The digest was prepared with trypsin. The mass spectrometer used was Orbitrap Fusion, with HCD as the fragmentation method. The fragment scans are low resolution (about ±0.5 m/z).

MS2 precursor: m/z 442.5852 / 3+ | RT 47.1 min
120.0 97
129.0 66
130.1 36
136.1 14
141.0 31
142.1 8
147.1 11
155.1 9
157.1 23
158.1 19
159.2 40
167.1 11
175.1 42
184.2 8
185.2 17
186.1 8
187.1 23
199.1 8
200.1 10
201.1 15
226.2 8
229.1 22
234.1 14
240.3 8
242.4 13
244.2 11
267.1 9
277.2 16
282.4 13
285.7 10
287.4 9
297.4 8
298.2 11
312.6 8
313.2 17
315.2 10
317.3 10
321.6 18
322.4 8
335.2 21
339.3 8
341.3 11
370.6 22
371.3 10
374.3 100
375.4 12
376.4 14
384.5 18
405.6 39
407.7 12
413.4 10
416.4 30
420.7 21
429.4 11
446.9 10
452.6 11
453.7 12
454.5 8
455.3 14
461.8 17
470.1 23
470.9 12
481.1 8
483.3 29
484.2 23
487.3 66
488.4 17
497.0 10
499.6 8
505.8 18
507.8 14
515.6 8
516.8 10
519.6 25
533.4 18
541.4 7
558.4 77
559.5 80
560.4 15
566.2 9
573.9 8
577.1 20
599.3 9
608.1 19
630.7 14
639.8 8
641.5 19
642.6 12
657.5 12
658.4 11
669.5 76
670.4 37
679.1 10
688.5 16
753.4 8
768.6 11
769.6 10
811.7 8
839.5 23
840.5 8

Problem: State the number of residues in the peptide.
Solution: 13 residues long.

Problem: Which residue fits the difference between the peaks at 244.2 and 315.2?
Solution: Between the peaks lies a gap of 71.0, matching alanine (A), for which the residue mass is 71.0.

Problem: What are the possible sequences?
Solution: SRAPAWVALGAAR (99%)

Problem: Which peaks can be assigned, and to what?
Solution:
175.1	y1+
317.3	y3+
374.3	y4+
487.3	y5+
558.4	y6+
657.5	y7+
244.2	b2+
315.2	b3+
483.3	b5+
242.4	b5++
669.5	b6+
335.2	b6++
839.5	b8+
157.1	y1-H2O+
226.2	b2-H2O+
298.2	b3-NH3+
159.2	immonium W
375.4	y4+ M+1
488.4	y5+ M+1
670.4	b6+ M+1
840.5	b8+ M+1

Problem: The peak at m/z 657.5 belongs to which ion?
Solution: At m/z 657.5 the ion is y7+, which denotes the last 7 residues (VALGAAR), charge 1+.

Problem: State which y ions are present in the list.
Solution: y1, y3, y4, y5, y6 and y7.